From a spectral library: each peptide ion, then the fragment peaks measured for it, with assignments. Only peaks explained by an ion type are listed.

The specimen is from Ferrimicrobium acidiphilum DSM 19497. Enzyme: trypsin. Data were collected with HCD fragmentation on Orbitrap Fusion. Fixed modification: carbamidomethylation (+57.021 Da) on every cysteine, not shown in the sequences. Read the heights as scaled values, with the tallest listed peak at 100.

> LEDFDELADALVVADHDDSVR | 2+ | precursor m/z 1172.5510
175.120: 10 = y1, 358.163: 24 = b3, 361.222: 12 = y3, 476.251: 12 = y4, 505.229: 11 = b4,
507.173: 10 = internal EDFD, 620.259: 20 = b5, 728.337: 41 = y6, 749.302: 15 = b6, 843.362: 25 = y7,
862.392: 13 = b7, 914.400: 66 = y8, 993.976: 14 = y18++, 1013.470: 100 = y9, 1048.443: 11 = b9,
1112.535: 67 = y10, 1164.056: 14 = parent-NH3++, 1164.549: 27 = parent-NH3++ isotope, 1225.624: 40 = y11, 1296.660: 43 = y12,
1411.689: 50 = y13, 1482.721: 53 = y14, 1595.801: 23 = y15
Certainty: 0.99

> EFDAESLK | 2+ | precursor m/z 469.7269
102.055: 5 = a1, 120.081: 33 = imm(F), 129.102: 9 = y1-H2O, 130.086: 9 = y1-NH3, 147.113: 24 = y1,
159.077: 6 = internal DA-CO, 187.071: 8 = internal DA, 201.088: 3 = internal AE, 242.188: 3 = y2-H2O, 249.124: 30 = a2,
259.108: 30 = b2-H2O, 260.197: 13 = y2, 263.103: 4 = internal FD, 277.117: 3 = b2, 288.118: 4 = internal AES,
316.115: 5 = internal DAE, 329.217: 3 = y3-H2O, 347.229: 45 = y3, 374.135: 33 = b3-H2O, 403.148: 7 = internal DAES,
445.173: 5 = b4-H2O, 458.261: 13 = y4-H2O, 476.272: 31 = y4, 547.310: 49 = y5, 644.327: 10 = y6-H2O,
662.337: 100 = y6, 809.402: 6 = y7
Certainty: 0.99

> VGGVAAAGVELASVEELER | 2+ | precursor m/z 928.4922
214.118: 28 = b3, 285.194: 14 = a4, 313.190: 16 = b4, 583.328: 16 = b8, 774.397: 13 = y6,
861.433: 19 = y7, 932.469: 40 = y8, 1045.554: 28 = y9, 1174.597: 75 = y10, 1330.687: 100 = y12,
1401.730: 74 = y13, 1472.763: 43 = y14, 1543.795: 26 = y15
Certainty: 0.99